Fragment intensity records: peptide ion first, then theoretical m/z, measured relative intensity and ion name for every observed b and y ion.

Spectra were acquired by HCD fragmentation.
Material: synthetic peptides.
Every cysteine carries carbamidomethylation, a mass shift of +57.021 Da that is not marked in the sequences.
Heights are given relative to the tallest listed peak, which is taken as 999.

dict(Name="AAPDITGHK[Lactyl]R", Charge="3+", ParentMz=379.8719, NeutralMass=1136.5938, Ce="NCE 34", x=[143.081,175.119,256.651,285.161,335.685,375.235,392.227,449.741,498.267,512.294,569.315,670.363,783.447,898.474], abundance=[179,350,170,134,247,224,78,116,37,141,567,999,215,312], ion=["b2+","y1+","y3++","y4++","y5++","y2+","y6++","y7++","y8++","y3+","y4+","y5+","y6+","y7+"])

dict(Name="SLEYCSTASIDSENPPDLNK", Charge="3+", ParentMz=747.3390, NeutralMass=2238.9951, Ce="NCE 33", x=[147.113,201.123,261.156,293.663,330.166,342.190,374.240,489.267,493.229,586.320,653.260,683.372,797.415,926.458,1013.490,1128.517,1328.633], abundance=[143,379,109,20,178,157,88,36,54,220,28,999,217,34,82,172,41], ion=["y1+","b2+","y2+","y5++","b3+","y6++","y3+","y4+","b4+","y5+","b5+","y6+","y7+","y8+","y9+","y10+","y12+"])

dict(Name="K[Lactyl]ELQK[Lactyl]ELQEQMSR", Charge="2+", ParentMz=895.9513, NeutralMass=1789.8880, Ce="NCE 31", x=[175.119,262.151,330.166,393.191,443.250,521.250,571.309,610.801,650.293,674.830,699.859,731.372,771.425,778.351,891.435,900.467,1013.551,1020.478,1141.610,1220.594,1270.652,1348.653,1461.737,1590.779], abundance=[439,308,999,160,513,365,244,32,249,69,24,71,58,410,328,64,35,735,19,568,6,263,245,84], ion=["y1+","y2+","b2+","y3+","b3+","y4+","b4+","y9++","y5+","y10++","b10++","y11++","b5+","y6+","y7+","b6+","b7+","y8+","b8+","y9+","b9+","y10+","y11+","y12+"])

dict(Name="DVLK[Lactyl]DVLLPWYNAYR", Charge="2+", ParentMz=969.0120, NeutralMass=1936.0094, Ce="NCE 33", x=[175.119,215.103,328.187,338.182,409.219,523.262,528.303,598.317,643.330,686.326,742.398,855.482,872.405,969.458,1082.542,1195.626,1294.694,1409.721,1609.837,1722.921], abundance=[58,140,102,24,21,36,128,4,108,40,89,33,30,999,294,261,106,204,45,5], ion=["y1+","b2+","b3+","y2+","y3+","y4+","b4+","y9++","b5+","y5+","b6+","b7+","y6+","y7+","y8+","y9+","y10+","y11+","y12+","y13+"])

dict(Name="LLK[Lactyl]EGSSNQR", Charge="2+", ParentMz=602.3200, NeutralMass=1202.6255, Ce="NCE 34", x=[175.119,227.175,303.178,417.220,427.292,489.236,504.252,545.778,556.334,591.284,648.306,777.349,977.465,1090.549], abundance=[61,93,38,33,190,152,85,38,13,91,827,999,765,63], ion=["y1+","b2+","y2+","y3+","b3+","y8++","y4+","y9++","b4+","y5+","y6+","y7+","y8+","y9+"])

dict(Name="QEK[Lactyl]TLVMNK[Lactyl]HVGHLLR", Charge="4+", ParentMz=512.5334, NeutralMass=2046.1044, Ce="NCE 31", x=[175.119,201.147,258.108,277.836,280.140,288.203,344.542,347.722,382.556,401.287,406.213,416.251,426.236,458.225,496.954,516.309,530.636,538.346,559.272,573.331,595.367,608.816,638.851,640.356,672.356,688.385,694.436,744.927,755.390,771.425,795.451,831.495,1016.508,1031.611,1145.654,1276.694], abundance=[432,34,29,53,26,198,18,16,33,100,6,139,254,58,12,388,12,120,252,455,252,14,999,8,107,437,267,36,40,17,86,270,4,48,23,21], ion=["y1+","y3++","b2+","y7+++","b4++","y2+","y8+++","y6++","y9+++","y3+","b9+++","y7++","y10+++","b3+","y12+++","y8++","y13+++","y4+","b4+","y9++","y5+","b9++","y10++","y15+++","b5+","y11++","y6+","y12++","b12++","b6+","y13++","y7+","b8+","y8+","y9+","y10+"])

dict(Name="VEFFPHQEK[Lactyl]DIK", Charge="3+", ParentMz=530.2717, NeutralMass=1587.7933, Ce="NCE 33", x=[147.113,229.118,260.197,375.224,376.187,485.254,533.780,575.340,607.314,680.848,704.383,745.370,832.441,969.500,1066.553], abundance=[432,522,719,69,46,513,999,100,126,102,188,54,344,234,647], ion=["y1+","b2+","y2+","y3+","b3+","y7++","y8++","y4+","y9++","y10++","y5+","y11++","y6+","y7+","y8+"])

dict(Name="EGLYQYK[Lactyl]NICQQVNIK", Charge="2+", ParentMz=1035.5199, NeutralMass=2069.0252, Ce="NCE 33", x=[147.113,187.071,260.197,300.155,374.240,463.219,473.308,729.425], abundance=[692,568,327,999,593,137,407,190], ion=["y1+","b2+","y2+","b3+","y3+","b4+","y4+","y6+"])

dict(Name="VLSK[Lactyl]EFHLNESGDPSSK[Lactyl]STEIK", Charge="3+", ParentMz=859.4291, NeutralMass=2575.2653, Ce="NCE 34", x=[147.113,213.160,260.197,490.287,524.780,577.319,582.293,654.320,777.435,864.467,913.478,951.499,1026.562,1048.552,1094.524,1163.579,1220.600,1528.728], abundance=[211,474,242,98,380,304,67,65,140,217,66,203,111,999,70,95,85,127], ion=["y1+","b2+","y2+","y4+","y9++","y5+","y10++","y12++","y6+","y7+","b7+","y8+","b8+","y9+","b19++","y10+","y11+","b13+"])

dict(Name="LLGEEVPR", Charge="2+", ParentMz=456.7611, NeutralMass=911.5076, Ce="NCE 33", x=[175.119,227.175,272.172,284.197,371.240,500.283,629.325,686.347,799.431], abundance=[253,82,131,28,116,161,63,999,172], ion=["y1+","b2+","y2+","b3+","y3+","y4+","y5+","y6+","y7+"])

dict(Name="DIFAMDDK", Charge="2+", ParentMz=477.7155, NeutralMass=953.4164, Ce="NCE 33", x=[147.113,229.118,262.140,363.660,376.187,377.167,508.207,578.264,579.244,726.313], abundance=[208,304,672,11,58,409,535,14,640,999], ion=["y1+","b2+","y2+","y6++","b3+","y3+","y4+","b5+","y5+","y6+"])

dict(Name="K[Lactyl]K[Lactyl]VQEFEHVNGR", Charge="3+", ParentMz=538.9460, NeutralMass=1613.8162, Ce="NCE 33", x=[175.119,201.123,232.140,291.659,314.687,346.183,356.180,379.208,401.239,429.714,445.252,494.236,500.308,558.265,582.311,585.793,607.799,628.366,635.327,707.857,711.353,757.409,858.422,904.477,987.464,1033.520,1115.523,1214.591], abundance=[444,88,130,662,20,692,66,23,672,240,904,169,336,373,933,102,999,157,14,357,576,243,549,43,693,74,256,49], ion=["y1+","b2++","y2+","y5++","b4++","y3+","y6++","b5++","b2+","y7++","y4+","y8++","b3+","y9++","y5+","b8++","y10++","b4+","b9++","y11++","y6+","b5+","y7+","b6+","y8+","b7+","y9+","y10+"])

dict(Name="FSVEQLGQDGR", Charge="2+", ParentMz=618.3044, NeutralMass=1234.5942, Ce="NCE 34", x=[175.119,232.140,235.108,334.176,347.167,463.219,475.226,532.247,591.277,645.331,773.390,902.433,1001.501,1088.533], abundance=[205,487,303,42,114,70,75,999,30,661,539,737,301,228], ion=["y1+","y2+","b2+","b3+","y3+","b4+","y4+","y5+","b5+","y6+","y7+","y8+","y9+","y10+"])

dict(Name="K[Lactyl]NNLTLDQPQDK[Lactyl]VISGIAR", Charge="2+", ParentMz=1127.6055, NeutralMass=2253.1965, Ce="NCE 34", x=[175.119,246.156,315.166,359.240,416.262,429.209,503.294,542.293,616.378,628.354,643.341,715.446,756.425,871.452,915.562,1030.589,1158.648,1255.700,1383.759,1498.786,1611.870,1712.918,1826.002,1940.045], abundance=[150,98,326,20,122,390,292,182,196,16,61,122,18,19,335,84,53,999,286,352,181,205,45,17], ion=["y1+","y2+","b2+","y3+","y4+","b3+","y5+","b4+","y6+","y11++","b5+","y7+","b6+","b7+","y8+","y9+","y10+","y11+","y12+","y13+","y14+","y15+","y16+","y17+"])